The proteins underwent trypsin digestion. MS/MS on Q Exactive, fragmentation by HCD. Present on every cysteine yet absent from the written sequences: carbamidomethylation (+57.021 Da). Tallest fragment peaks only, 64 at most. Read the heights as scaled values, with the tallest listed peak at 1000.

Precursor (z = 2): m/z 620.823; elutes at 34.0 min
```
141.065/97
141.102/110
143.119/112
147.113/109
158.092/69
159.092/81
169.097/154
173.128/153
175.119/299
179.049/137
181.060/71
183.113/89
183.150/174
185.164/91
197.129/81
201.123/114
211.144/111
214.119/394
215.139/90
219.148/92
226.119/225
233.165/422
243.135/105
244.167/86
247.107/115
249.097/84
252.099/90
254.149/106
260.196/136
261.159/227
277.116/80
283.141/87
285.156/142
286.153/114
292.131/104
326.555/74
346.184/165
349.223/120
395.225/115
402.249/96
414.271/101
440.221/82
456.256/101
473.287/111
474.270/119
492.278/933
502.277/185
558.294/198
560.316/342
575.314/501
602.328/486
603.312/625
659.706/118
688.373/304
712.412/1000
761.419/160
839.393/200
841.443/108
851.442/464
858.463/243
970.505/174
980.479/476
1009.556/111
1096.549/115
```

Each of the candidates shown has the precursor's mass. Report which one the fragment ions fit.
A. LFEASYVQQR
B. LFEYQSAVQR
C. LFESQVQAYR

B
Matched b and y ions stand at 4 for A, 9 for B and 4 for C.

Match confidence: very strong
Peaks accounted for:
y1-NH3: 158.092
y1: 175.119
a2: 233.165
b2: 261.159
y2-NH3: 286.153
y3: 402.249
y4-NH3: 456.256
y4: 473.287
y5: 560.316
y6: 688.373
b7: 839.393
y7: 851.442
y8: 980.479